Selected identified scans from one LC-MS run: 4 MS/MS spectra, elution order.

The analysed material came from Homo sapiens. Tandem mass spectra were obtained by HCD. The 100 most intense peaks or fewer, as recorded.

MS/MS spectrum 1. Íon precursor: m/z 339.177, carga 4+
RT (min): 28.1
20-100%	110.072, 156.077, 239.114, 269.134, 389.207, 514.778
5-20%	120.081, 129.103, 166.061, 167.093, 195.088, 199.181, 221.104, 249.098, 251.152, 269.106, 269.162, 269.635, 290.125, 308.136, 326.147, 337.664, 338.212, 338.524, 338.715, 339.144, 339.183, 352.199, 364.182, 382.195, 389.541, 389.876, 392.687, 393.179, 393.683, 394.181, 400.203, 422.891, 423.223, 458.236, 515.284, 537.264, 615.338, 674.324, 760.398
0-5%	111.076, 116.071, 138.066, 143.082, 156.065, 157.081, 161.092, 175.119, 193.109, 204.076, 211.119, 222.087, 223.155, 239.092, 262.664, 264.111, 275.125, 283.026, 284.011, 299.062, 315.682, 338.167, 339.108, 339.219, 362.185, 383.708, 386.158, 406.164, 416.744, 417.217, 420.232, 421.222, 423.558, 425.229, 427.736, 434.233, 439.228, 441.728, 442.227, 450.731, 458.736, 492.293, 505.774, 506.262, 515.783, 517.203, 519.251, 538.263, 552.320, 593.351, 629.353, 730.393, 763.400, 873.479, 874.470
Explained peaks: y1+ +H = 156.077, y2+ +I = 269.162, y3+ +M = 400.203, y4+ +H = 537.264, y4++ = 269.134, y5+ +H = 674.324, y7++ +LQ = 458.236, y8++ +L = 514.778, y9+++ +H = 389.207, y10+++ +T = 422.891, b3+ +STH = 326.147, b4+ +L = 439.228, b5+ +L = 552.320, y1-H2O+ = 138.066, y2-H2O+ = 251.152, y3-H2O+ = 382.195, y4-H2O+ = 519.251, y6-NH3++ = 393.179, y8-NH3++ = 506.262, b3-H2O+ = 308.136, b4-H2O+ = 421.222, a2+ = 161.092, internal TH-CO = 211.119, internal TH-H2O = 221.104, internal TH = 239.114, internal HM = 269.106, internal HH = 275.125, internal THL = 352.199, internal HHM = 406.164, internal HLLQ = 492.293, immonium H = 110.072, immonium H isotope = 111.076, y1+ isotope = 157.081, y4++ isotope = 269.635, y9+++ isotope = 389.541, y9+++ 2nd isotope = 389.876, y6-NH3++ isotope = 393.683, y6-NH3++ 2nd isotope = 394.181, y10+++ isotope = 423.223, y10+++ 2nd isotope = 423.558, y7++ isotope = 458.736, y8++ isotope = 515.284, y8++ 2nd isotope = 515.783, y4+ isotope = 538.263
Candidates, best first: {"STHLLQHHMIH": "99%"}
Organism: Homo sapiens; Order taken from the database: none

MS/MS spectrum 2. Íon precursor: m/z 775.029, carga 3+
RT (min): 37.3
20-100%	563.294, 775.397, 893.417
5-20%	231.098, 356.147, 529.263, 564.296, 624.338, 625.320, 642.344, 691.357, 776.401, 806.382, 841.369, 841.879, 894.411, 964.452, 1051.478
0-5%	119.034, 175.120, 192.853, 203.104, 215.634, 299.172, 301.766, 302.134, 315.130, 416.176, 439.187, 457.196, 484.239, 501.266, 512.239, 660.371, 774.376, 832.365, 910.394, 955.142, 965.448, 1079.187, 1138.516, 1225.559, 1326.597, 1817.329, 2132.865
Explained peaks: y1+ +R = 175.120, y4+ +PYQ = 563.294, y5+ +Q = 691.357, y6+ +D = 806.382, y7+ +S = 893.417, y8+ +A = 964.452, y9+ +S = 1051.478, y10+ +S = 1138.516, y11+ +S = 1225.559, y12+ +T = 1326.597, y15++ +PEE = 841.369, b2+ +TE = 231.098, b3+ +A = 302.134, b4+ +N = 416.176, b5+ +I = 529.263, b6+ +L = 642.344, y15-H2O++ = 832.365, b5-NH3+ = 512.239, b6-H2O+ = 624.338, b6-NH3+ = 625.320, a2+ = 203.104, a5+ = 501.266, internal ANI = 299.172, internal EAN = 315.130, internal PEE = 356.147, internal PEET = 457.196, y4+ isotope = 564.296, y8+ isotope = 965.448
Candidates, best first: {"TEANILPEETSSSASDQPYQR": "99%"}
Organism: Homo sapiens; Order taken from the database: T1-E2, P7-E9, P18-Q20

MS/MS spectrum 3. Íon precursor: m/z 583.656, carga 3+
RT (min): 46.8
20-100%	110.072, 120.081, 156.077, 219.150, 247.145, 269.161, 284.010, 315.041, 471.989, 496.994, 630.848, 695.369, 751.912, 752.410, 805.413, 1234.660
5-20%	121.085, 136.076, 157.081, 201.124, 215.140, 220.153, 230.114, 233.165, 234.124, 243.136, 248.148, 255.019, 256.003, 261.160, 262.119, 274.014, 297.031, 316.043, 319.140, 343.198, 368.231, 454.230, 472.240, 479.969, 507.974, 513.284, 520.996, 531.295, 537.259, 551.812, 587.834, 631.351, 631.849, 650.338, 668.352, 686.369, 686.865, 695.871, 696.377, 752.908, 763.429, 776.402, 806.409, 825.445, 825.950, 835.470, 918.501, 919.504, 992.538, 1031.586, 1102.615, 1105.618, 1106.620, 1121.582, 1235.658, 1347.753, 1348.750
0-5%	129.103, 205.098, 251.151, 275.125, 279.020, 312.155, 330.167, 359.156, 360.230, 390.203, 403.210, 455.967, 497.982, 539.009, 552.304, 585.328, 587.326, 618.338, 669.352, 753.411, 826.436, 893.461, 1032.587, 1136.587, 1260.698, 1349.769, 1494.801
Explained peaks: y1+ +H = 156.077, y2+ +I = 269.161, y3+ +V = 368.231, y4+ +Y = 531.295, y5+ +H = 668.352, y6+ +H = 805.413, y6++ = 403.210, y7+ +I = 918.501, y8+ +L = 1031.586, y9+ +A = 1102.615, y9++ = 551.812, y10++ +A = 587.326, y11+ +S = 1260.698, y11++ = 630.848, y12++ +E = 695.369, y13++ +L = 751.912, y14++ +F = 825.445, b2+ +VF = 247.145, b3+ +L = 360.230, y2-H2O+ = 251.151, y4-H2O+ = 513.284, y12-H2O++ = 686.369, a2+ = 219.150, internal LE-CO = 215.140, internal SAA = 230.114, internal FL-CO = 233.165, internal LE = 243.136, internal FL = 261.160, internal HH = 275.125, internal LES-H2O = 312.155, internal LES = 330.167, internal SAAL = 343.198, internal ESAA = 359.156, internal FLE = 390.203, internal HHYV = 537.259, immonium H = 110.072, immonium F = 120.081, immonium Y = 136.076, immonium F isotope = 121.085, y1+ isotope = 157.081, a2+ isotope = 220.153, b2+ isotope = 248.148, y11++ isotope = 631.351, y11++ 2nd isotope = 631.849, y5+ isotope = 669.352, y12-H2O++ isotope = 686.865, y12++ isotope = 695.871, y12++ 2nd isotope = 696.377, y13++ isotope = 752.410, y13++ 2nd isotope = 752.908, y13++ 3rd isotope = 753.411, y14++ isotope = 825.950, y7+ isotope = 919.504, y8+ isotope = 1032.587
Candidates, best first: {"VFLESAALIHHYVIH": "99%"}
Organism: Homo sapiens; Order taken from the database: none

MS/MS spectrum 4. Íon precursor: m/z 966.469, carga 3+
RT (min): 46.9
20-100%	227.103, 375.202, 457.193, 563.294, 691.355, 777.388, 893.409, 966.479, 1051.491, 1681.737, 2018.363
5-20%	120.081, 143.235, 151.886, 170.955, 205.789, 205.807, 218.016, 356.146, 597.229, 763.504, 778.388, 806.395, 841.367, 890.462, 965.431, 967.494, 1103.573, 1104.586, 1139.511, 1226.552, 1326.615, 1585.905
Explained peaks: y4+ = 563.294, y5+ +Q = 691.355, y6+ +D = 806.395, y7+ +S = 893.409, y9+ +SA = 1051.491, y12+ +TSS = 1326.615, y15+ +PEE = 1681.737, y15++ = 841.367, b3+ +FLN = 375.202, b10+ = 1103.573, internal PE = 227.103, internal PEE = 356.146, internal PEET = 457.193, immonium F = 120.081
Candidates, best first: {"FLNVTTEANILPEETSSSASDQPYQR": "90%"}
Organism: Homo sapiens; Order taken from the database: F1-N3, V4-I10, P12-E14, T15-S17, S18-A19, P23-R26